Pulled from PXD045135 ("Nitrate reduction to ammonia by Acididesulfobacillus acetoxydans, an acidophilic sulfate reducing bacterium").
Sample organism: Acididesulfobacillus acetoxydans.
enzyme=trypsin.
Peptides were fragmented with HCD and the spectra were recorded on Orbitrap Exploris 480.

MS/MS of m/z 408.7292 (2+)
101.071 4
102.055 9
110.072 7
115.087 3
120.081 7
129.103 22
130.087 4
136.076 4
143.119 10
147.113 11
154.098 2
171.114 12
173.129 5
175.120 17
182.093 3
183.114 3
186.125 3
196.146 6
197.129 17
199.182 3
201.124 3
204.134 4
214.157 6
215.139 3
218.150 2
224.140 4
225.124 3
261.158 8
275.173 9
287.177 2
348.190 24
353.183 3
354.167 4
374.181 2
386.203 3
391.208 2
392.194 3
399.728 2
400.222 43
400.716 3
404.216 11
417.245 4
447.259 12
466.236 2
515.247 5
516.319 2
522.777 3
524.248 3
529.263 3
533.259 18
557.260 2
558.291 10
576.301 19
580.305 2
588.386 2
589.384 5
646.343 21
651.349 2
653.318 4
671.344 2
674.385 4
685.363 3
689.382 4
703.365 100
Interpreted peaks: 102.055 [imm. E]; 129.103 [y1-18]; 130.087 [y1-17]; 143.119 [a2]; 147.113 [y1]; 171.114 [b2]; 201.124 [y2-17]; 218.150 [y2]; 275.173 [y3]; 386.203 [y4-18]; 404.216 [y4]; 515.247 [y5-18]; 533.259 [y5]; 646.343 [y6]; 703.365 [y7]
Proposed sequence: IGIEEGAK - near certain, 99%
Precursor mass error: +6.1 ppm
Matched intensity: 46%
Protein's organism: Acididesulfobacillus acetoxydans